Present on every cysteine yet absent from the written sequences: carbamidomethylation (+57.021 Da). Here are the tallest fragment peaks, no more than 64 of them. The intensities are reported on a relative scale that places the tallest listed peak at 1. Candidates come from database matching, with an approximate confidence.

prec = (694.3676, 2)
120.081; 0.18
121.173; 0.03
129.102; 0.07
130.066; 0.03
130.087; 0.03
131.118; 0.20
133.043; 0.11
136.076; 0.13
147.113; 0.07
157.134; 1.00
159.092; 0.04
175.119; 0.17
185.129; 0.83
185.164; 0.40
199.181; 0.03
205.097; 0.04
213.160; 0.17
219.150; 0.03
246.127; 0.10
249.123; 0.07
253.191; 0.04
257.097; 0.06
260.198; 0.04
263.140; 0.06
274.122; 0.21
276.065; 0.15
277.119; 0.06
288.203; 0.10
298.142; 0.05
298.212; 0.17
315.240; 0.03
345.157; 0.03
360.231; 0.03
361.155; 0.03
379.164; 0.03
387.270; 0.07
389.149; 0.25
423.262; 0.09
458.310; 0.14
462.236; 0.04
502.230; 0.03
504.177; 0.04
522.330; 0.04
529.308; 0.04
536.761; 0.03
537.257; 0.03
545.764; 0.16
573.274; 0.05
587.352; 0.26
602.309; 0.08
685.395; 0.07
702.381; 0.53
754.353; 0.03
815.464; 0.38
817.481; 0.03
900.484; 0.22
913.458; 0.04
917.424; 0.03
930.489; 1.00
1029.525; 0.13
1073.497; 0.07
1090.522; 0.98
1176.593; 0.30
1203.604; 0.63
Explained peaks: 133.04 -> imm(C(cam)); 157.13 -> a2+; 175.12 -> y1+; 185.13 -> b2+; 246.13 -> internal-LC-CO; 274.12 -> internal-LC; 276.07 -> internal-CD; 288.20 -> y2+; 298.21 -> b3+; 387.27 -> y3+; 389.15 -> internal-LCD; 458.31 -> y4+; 502.23 -> internal-ILCD; 504.18 -> internal-CDID; 536.76 -> y9-H2O++; 537.26 -> y9-NH3++; 545.76 -> y9++; 573.27 -> b5+; 587.35 -> y5+; 602.31 -> y10++; 702.38 -> y6+; 815.46 -> y7+; 913.46 -> y8-NH3+; 930.49 -> y8+; 1073.50 -> y9-NH3+; 1090.52 -> y9+; 1203.60 -> y10+
Top candidate: AILCDIDEAVIR [99%]
Explained intensity: 72% | Backbone bonds with an ion: 10 of 11 | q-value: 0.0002 | Source protein: DNA, SC012 (AO090012000528, Q2UCM3) | Location: 94-105 | Precursor neutral mass: 1386.721 Da
Apparently also in the isolation window: LVFESQYVYLK (2+), giving 147.11 -> y1+; 213.16 -> b2+; 260.20 -> y2+; 360.23 -> b3+; 423.26 -> y3+; 522.33 -> y4+; 685.40 -> y5+; 900.48 -> y7+; 1029.53 -> y8+; 1176.59 -> y9+

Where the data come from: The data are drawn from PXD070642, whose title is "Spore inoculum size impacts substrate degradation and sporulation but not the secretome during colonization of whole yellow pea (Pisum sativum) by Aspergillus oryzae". Species listed for the study: Lathyrus oleraceus and Aspergillus oryzae RIB40. Conditions of this sample: material: aqueous extract of colonized pea; time: 7 days; medium: whole yellow pea (solid-state fermentation). The digest was prepared with trypsin. Measured on Orbitrap Exploris 480.